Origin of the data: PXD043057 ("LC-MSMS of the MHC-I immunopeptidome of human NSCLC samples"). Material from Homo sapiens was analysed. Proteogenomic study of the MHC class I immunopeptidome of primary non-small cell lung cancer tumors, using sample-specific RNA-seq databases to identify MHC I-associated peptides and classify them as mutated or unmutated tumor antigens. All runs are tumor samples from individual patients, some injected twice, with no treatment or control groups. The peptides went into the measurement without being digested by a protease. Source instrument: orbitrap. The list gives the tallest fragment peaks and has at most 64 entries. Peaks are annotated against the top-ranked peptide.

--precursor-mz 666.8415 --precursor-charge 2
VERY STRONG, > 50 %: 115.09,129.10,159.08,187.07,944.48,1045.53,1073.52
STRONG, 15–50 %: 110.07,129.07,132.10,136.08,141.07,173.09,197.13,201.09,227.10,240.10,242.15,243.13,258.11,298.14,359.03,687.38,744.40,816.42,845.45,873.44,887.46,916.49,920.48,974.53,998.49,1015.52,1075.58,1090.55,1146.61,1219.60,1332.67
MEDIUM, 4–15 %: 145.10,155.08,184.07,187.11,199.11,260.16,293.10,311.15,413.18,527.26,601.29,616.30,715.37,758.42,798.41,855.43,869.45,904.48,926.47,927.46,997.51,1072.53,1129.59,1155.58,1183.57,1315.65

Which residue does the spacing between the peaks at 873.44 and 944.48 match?
The distance between the peaks is 71.04, which fits the residue mass of alanine (A), 71.04.

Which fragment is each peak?
b2 = 187.07, a2 = 159.08, a10 = 1045.53, b10 = 1073.52, b9 = 944.48, y2-H2O = 242.15, b8 = 873.44, y2-NH3 = 243.13, y10 = 1146.61, b3 = 258.11, parent = 1332.67, y9 = 1075.58, a8 = 845.45, b7 = 744.40, a9 = 916.49, b3-H2O = 240.10, y8 = 974.53, y1 = 132.10, b6 = 616.30, b9-H2O = 926.47, b9-NH3 = 927.46, y10-NH3 = 1129.59, b11-H2O = 1183.57, b8-H2O = 855.43, y2 = 260.16, b11++ = 601.29

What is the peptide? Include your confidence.
GEATTRKEAEQL - 99%

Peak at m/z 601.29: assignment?
The signal at m/z 601.29 corresponds to b11++, namely the first 11 residues (GEATTRKEAEQ), charge 2+.

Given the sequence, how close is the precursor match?
Theory gives m/z 666.8413; the error is then +0.3 ppm.